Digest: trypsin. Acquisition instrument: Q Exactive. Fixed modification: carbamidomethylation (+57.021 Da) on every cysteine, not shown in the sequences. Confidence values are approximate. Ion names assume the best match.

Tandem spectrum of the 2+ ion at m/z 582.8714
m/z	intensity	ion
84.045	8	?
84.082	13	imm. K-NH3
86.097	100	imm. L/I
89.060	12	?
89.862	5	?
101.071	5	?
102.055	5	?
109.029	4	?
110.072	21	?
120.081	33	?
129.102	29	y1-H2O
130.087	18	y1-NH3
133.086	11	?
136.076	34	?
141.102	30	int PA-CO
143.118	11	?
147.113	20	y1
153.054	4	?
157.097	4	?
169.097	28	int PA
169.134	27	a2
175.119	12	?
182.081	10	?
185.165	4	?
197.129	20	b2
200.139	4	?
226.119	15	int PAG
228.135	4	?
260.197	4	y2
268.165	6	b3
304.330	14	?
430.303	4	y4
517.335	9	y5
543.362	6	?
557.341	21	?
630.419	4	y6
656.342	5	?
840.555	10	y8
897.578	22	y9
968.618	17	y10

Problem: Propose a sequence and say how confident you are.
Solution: VPAGPLLSGILK
Conf.: 0.99

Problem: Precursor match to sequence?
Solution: The error is +0.4 ppm, given a calculated m/z of 582.8712.

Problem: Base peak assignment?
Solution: The ion imm. L/I accounts for m/z 86.097: the immonium ion of leucine or isoleucine.

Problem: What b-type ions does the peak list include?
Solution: b2 and b3.